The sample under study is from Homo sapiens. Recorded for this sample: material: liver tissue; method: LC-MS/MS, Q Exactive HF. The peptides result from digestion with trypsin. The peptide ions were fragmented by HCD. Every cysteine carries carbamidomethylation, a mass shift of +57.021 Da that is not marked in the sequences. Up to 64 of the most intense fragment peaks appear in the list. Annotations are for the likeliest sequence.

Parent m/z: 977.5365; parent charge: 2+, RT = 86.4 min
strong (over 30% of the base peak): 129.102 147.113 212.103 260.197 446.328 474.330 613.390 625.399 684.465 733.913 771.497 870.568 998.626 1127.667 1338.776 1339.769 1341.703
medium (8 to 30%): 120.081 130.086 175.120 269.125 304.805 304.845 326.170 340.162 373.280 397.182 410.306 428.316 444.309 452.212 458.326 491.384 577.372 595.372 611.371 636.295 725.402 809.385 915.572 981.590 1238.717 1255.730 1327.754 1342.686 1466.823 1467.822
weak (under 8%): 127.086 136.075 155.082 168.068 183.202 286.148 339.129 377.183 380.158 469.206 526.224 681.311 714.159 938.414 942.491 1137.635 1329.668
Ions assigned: y(1) +K = 147.113, y(2) +L = 260.197, y(3) +L = 373.280, y(4) +T = 474.330, y(6) +PL = 684.465, y(7) +S = 771.497, y(8) +V = 870.568, y(9) +Q = 998.626, y(10) +E = 1127.667, y(11) +Q = 1255.730, y(13) +PN = 1466.823, y(13)(2+) = 733.913, y(1)-18 = 129.102, y(1)-17 = 130.086, y(9)-17 = 981.590, y(13)-17(2+) = 725.402, b(3)-17 = 326.170, b(8)-17 = 809.385, b(9)-17 = 938.414, int GP-28 = 127.086, int GP = 155.082, int PN = 212.103, int GPN = 269.125, int PNQ = 340.162, int GPNQ = 397.182, int PNQE = 469.206, y(13) isotope = 1467.822
Assignment: QLTSGPNQEQVSPLTLLK picked at isotope +1, probability 0.85; Q(deam)LTSGPNQEQVSPLTLLK, probability 0.05
PTMs: none | Theoretical neutral mass: 1952.0579 Da | Share of listed intensity explained: 51% | Taxon: Homo sapiens